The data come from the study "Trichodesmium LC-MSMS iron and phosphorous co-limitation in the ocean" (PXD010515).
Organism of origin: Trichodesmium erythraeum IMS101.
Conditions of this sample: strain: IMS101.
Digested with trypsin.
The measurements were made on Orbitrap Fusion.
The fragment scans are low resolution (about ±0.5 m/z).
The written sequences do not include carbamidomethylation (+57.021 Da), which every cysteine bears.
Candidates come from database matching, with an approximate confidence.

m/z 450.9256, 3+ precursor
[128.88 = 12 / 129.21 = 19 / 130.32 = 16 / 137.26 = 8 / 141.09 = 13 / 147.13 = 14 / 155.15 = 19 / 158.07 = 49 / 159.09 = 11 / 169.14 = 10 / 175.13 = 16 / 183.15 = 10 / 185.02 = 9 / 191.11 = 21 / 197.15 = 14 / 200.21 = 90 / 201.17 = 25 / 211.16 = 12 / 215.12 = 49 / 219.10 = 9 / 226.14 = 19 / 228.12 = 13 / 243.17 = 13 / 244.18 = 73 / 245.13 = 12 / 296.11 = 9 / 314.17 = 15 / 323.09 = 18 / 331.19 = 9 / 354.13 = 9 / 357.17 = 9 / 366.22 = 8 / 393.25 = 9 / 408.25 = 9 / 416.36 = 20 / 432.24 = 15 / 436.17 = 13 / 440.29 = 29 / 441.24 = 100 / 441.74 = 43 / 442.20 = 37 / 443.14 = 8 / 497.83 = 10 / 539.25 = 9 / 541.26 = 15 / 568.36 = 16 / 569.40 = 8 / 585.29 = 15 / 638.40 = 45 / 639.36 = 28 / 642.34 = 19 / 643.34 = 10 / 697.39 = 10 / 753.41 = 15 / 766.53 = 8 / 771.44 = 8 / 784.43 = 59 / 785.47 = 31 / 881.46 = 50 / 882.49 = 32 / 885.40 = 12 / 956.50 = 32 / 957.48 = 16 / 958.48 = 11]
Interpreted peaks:
* 147.13 = y1
* 244.18 = y2
* 440.29 = y4
* 568.36 = y5
* 697.39 = y6
* 784.43 = y7
* 881.46 = y8
* 441.24 = y8^2+
* 497.83 = y9^2+
* 228.12 = b2
* 357.17 = b3
* 226.14 = y2-H2O
* 211.16 = b2-NH3
* 200.21 = a2
* 785.47 = y7 13C
* 882.49 = y8 13C
Call: NIEIPSEKPVPK
Probability: 99%
Could also be: none
Monoisotopic mass: 1349.7555 Da | Precursor error: -0.4 ppm | Explained intensity: 41% | Bond coverage: 9 of 11 | Protein: Uncharacterized protein (Tery_4360, Q10WM2) | Taxon: Trichodesmium erythraeum | Order not fixed by the main ion series: N1-I2, P9-V10